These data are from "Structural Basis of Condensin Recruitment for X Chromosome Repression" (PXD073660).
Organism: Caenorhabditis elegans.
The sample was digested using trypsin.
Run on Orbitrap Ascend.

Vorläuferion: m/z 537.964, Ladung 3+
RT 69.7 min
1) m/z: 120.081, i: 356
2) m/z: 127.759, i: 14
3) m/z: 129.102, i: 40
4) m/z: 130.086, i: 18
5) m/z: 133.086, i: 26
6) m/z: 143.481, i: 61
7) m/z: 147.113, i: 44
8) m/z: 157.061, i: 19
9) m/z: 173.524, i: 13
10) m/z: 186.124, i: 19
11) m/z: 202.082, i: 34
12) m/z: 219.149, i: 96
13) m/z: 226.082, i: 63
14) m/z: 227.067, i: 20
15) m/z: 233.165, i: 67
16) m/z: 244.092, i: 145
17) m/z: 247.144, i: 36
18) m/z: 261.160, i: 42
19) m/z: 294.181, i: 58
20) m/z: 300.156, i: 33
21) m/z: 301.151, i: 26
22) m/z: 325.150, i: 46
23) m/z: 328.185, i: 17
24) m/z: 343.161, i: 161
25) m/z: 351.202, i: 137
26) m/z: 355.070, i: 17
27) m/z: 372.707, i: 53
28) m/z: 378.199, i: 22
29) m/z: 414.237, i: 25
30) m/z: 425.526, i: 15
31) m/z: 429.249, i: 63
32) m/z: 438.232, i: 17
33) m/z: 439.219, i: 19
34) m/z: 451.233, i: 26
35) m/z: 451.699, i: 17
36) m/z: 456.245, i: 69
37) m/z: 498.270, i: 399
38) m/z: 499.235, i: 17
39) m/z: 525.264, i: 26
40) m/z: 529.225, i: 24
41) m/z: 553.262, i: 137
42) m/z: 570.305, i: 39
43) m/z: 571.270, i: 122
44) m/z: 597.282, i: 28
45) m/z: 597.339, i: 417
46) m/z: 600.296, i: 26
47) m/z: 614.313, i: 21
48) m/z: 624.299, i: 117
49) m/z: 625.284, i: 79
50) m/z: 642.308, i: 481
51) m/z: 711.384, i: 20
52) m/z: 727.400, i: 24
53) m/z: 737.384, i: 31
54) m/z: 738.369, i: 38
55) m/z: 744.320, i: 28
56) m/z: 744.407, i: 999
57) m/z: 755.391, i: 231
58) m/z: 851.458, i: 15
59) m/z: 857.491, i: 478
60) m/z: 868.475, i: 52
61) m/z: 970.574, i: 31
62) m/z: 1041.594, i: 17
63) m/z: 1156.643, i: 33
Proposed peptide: [Acetyl]-SNVIDALLFVFGFK (prob. 80%); alternatively other (prob. 20%)
Identified fragments: {"147.113": "y(1)", "294.181": "y(2)", "351.202": "y(3)", "498.270": "y(4)", "597.339": "y(5)", "744.407": "y(6)", "372.707": "y(6)²⁺", "857.491": "y(7)", "429.249": "y(7)²⁺", "970.574": "y(8)", "1156.643": "y(10)", "244.092": "b(2)", "343.161": "b(3)", "456.245": "b(4)", "571.270": "b(5)", "642.308": "b(6)", "755.391": "b(7)", "868.475": "b(8)", "129.102": "y(1)-H2O", "130.086": "y(1)-NH3", "570.305": "y(10)-NH3²⁺", "226.082": "b(2)-H2O", "227.067": "b(2)-NH3", "325.150": "b(3)-H2O", "438.232": "b(4)-H2O", "439.219": "b(4)-NH3", "553.262": "b(5)-H2O", "624.299": "b(6)-H2O", "625.284": "b(6)-NH3", "737.384": "b(7)-H2O", "738.369": "b(7)-NH3", "851.458": "b(8)-NH3", "614.313": "a(6)", "727.400": "a(7)", "219.149": "int. FV-CO", "233.165": "int. LF-CO", "247.144": "int. FV", "261.160": "int. LF", "300.156": "int. IDA", "328.185": "int. VID", "451.233": "int. FVFG", "120.081": "imm. F"}